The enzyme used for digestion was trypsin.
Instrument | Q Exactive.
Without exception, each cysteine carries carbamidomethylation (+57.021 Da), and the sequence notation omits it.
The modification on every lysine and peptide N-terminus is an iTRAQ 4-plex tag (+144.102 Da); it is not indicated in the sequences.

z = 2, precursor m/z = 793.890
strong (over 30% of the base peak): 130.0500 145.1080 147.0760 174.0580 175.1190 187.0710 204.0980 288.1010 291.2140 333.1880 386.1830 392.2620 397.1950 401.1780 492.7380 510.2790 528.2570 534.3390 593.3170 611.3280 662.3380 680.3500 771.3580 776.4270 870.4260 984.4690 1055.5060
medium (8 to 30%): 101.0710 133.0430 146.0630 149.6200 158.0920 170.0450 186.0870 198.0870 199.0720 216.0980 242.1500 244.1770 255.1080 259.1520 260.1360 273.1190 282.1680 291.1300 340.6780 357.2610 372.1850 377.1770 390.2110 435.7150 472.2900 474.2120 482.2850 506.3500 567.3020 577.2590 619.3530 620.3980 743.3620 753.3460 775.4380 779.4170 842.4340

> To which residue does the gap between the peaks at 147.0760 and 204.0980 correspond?
The residue matching the gap of 57.0220 is glycine (G), residue mass 57.0215.

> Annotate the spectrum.
ion	m/z
y1 +Q	147.0760
y2 +G	204.0980
y3 +S	291.1300
b1 +H	282.1680
b2 +D	397.1950
b3 +L	510.2790
b4 +T	611.3280
b5 +C	771.3580
b6 +V	870.4260
b6^2	435.7150
b7 +N	984.4690
b7^2	492.7380
b8 +A	1055.5060
b8^2	528.2570
y1-NH3	130.0500
y2-H2O	186.0870
y2-NH3	187.0710
y3-H2O	273.1190
y4-H2O	401.1780
b4-H2O	593.3170
b5-H2O	753.3460
a3	482.2850
a5	743.3620
a6	842.4340
internal QS-H2O	198.0870
internal QS	216.0980
internal LQ	242.1500
immonium Q	101.0710
immonium C(cam)	133.0430
tag ion	145.1080

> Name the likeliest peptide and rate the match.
{"HDLTCVNALQSGQ": 0.99}

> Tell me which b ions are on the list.
b1, b2, b3, b4, b5, b6, b7 and b8.

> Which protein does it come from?
Epididymal-specific lipocalin-5 (Lcn5, A2AJB7), residues 179 to 191.

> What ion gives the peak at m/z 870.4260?
mz=870.4260; ion=b6; description=the first 6 residues (HDLTCV), charge 1+

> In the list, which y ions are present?
y1, y2 and y3.